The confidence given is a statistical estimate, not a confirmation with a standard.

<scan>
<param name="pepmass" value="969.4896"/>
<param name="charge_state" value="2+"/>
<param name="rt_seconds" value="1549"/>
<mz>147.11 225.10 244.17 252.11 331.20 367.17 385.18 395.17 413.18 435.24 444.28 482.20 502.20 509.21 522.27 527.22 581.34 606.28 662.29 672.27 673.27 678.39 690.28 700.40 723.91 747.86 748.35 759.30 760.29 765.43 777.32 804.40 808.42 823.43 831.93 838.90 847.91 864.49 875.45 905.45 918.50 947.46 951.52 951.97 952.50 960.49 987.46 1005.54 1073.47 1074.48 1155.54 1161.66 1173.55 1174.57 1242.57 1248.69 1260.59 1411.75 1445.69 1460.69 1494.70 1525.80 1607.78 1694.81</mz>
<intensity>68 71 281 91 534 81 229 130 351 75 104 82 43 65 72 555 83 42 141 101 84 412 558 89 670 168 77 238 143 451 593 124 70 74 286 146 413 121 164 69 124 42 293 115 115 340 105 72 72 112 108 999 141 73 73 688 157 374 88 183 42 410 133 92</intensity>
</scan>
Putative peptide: TSSHNYSPLSVSPHLSPK
Estimated confidence: 99%
Modifications: none; Precursor mass error: +0.2 ppm; Intensity explained: 83%; Bond coverage: 15 of 17; Neutral mass: 1936.965 Da; Residues the ladder does not order: T1-S2, P8-L9
Ions assigned:
mz,ion
147.11,y1 +K
244.17,y2 +P
331.20,y3 +S
444.28,y4 +L
581.34,y5 +H
678.39,y6 +P
765.43,y7 +S
864.49,y8 +V
951.52,y9 +S
1161.66,y11 +PL
1248.69,y12 +S
1411.75,y13 +Y
1525.80,y14 +N
831.93,y15^2+ +H
875.45,y16^2+ +S
413.18,b4
527.22,b5 +N
690.28,b6 +Y
777.32,b7 +S
987.46,b9 +PL
1074.48,b10 +S
1173.55,b11 +V
1260.59,b12 +S
1494.70,b14 +PH
747.86,b14^2+
1607.78,b15 +L
804.40,b15^2+
1694.81,b16 +S
847.91,b16^2+
823.43,y15-NH3^2+
395.17,b4-H2O
509.21,b5-H2O
672.27,b6-H2O
759.30,b7-H2O
760.29,b7-NH3
1155.54,b11-H2O
1242.57,b12-H2O
838.90,b16-H2O^2+
385.18,a4
662.29,a6
960.49,precursor-H2O^2+
225.10,internal SH
252.11,internal HN
435.24,internal SPHL
502.20,internal SHNY

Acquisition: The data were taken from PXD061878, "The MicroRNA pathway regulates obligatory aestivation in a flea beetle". The sample originates from Psylliodes chrysocephalus. Conditions of this sample: material: whole body, adult females (pool of 4). Enzyme used for proteolysis: trypsin. Fragmentation by HCD; spectra measured on Q Exactive.